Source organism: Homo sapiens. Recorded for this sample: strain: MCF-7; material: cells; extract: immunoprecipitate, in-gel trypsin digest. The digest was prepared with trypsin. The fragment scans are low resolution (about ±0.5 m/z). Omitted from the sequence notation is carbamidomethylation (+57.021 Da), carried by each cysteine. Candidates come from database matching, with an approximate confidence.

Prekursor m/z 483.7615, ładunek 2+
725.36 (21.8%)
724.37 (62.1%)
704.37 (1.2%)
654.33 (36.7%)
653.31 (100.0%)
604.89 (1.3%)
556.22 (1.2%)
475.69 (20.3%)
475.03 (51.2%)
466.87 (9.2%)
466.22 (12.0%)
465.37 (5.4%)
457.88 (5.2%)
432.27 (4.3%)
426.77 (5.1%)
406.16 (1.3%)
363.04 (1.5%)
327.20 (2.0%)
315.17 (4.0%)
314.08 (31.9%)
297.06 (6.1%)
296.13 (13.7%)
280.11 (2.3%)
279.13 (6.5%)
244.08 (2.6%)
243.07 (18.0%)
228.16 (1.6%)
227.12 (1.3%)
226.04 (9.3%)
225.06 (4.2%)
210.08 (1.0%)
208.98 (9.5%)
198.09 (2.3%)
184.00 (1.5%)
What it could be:
  NKAPAFYR: near certain
Modified residues: none | Calculated monoisotopic mass: 965.5083 Da | Intensity explained: 83% | Bond coverage: 3 of 7 | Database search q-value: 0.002 | From protein: Protein FAM83B (FAM83B, Q5T0W9) | Species: Homo sapiens | Residues whose order the peaks leave open: P4-R8
Fragment ions: 653.31 -> y5; 724.37 -> y6; 475.03 -> prec-H2O²⁺; 654.33 -> y5+i; 314.08 -> b3; 725.36 -> y6+i; 475.69 -> prec-NH3²⁺; 243.07 -> b2; 296.13 -> b3-H2O; 226.04 -> b2-NH3; 465.37 -> b5-NH3; 426.77 -> y7²⁺; 225.06 -> b2-H2O